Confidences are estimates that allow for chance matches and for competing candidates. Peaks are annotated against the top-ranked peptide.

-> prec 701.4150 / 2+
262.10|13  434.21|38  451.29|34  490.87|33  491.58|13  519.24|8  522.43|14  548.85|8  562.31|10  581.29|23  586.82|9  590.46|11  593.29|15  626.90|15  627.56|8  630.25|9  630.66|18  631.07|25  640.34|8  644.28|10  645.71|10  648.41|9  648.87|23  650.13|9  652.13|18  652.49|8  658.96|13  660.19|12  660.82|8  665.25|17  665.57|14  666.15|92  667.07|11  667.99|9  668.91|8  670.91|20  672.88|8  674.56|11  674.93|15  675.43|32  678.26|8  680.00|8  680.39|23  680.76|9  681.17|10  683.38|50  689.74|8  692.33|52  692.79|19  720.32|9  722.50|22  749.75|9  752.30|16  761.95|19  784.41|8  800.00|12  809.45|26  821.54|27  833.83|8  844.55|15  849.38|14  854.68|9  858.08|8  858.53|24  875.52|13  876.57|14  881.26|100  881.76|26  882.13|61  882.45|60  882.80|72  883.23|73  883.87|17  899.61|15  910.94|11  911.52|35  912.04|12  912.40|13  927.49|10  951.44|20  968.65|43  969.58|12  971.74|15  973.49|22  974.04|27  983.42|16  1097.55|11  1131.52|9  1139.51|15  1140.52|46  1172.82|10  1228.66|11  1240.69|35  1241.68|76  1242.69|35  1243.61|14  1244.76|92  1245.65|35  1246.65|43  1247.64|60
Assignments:
434.21  b(1)
451.29  y(1)
522.43  y(2)
581.29  b(2)
593.29  y(3)
652.49  a(3)
680.39  b(3)
692.33  p-H2O(2+)
722.50  y(4)
809.45  b(4)
821.54  y(5)
951.44  b(6)
968.65  y(6)
969.58  y(6)+i
Best hit: (+304.21)-EFVEAAK(+304.21)
Match confidence: fairly confident, 90%
Other candidates: none found
Modified residues: a TMTpro tag on the N-terminus and a TMTpro tag on K7
Molecular formula: C52[13C]14H106N10[15N]4O18
Calculated mass: 1400.8161 Da
Precursor error: -0.4 ppm
Matched intensity: 16%
Taxon: Streptomyces formicae
Order taken from the database: none

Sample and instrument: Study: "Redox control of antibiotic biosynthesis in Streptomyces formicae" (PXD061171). The sample is from Streptomyces formicae. Experimental condition: material: whole-cell biomass; medium: SFM agar; time: 5 days growth. Enzyme used for proteolysis: trypsin. Instrument and fragmentation method: Orbitrap Eclipse, CID. MS2 resolution: low (0.5 m/z tolerance).